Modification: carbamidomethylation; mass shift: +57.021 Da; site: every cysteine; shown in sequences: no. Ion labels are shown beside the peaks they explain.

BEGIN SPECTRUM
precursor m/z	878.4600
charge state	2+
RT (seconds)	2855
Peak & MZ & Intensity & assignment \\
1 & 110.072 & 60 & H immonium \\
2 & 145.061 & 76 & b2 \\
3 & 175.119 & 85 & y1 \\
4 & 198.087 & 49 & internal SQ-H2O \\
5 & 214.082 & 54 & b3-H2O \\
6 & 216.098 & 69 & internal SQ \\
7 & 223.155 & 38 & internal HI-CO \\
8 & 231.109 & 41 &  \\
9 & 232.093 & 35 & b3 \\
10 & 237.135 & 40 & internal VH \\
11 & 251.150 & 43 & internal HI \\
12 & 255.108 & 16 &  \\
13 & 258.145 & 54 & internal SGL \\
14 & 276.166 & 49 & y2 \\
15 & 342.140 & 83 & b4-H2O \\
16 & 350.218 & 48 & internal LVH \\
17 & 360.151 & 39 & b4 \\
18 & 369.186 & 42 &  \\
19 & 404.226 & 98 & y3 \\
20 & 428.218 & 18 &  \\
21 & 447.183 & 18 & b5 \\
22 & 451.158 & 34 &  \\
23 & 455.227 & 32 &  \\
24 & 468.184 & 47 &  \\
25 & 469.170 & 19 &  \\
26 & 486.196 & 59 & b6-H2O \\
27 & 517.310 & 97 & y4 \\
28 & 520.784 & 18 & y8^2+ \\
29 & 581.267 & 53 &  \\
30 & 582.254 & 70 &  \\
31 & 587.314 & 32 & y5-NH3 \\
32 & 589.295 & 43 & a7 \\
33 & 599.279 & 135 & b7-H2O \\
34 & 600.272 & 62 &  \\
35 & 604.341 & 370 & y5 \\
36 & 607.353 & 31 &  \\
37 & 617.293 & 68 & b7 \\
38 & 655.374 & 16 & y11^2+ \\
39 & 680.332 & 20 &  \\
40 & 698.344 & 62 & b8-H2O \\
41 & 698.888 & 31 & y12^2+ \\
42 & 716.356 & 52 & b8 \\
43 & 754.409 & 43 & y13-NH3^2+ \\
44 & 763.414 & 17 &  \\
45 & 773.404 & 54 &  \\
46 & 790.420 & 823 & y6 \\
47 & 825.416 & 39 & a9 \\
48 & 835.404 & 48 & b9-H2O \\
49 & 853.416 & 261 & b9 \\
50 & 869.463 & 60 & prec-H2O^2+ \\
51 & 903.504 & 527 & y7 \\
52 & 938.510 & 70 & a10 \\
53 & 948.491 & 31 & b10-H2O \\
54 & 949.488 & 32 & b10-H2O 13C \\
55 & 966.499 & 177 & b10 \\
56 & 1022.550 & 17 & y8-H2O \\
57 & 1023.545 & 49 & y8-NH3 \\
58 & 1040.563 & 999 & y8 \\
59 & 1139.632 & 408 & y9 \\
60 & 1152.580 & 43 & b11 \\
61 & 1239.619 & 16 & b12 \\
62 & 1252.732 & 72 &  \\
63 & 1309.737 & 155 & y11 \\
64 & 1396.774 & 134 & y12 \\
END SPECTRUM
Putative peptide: SGSQSGLVHIWSLQTR (0.99)
Modified residues: none
Calculated monoisotopic mass: 1754.9064 Da
Error: -0.5 ppm
Bonds covered: 13 of 15
Protein: Guanine nucleotide-binding protein subunit beta-like protein 1 (GNB1L, Q9BYB4)
Location: 42-57
Protein's organism: Homo sapiens
Precursor neutral mass: 1754.905 Da

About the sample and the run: The sample analysed here came from Homo sapiens. Frag. method: HCD.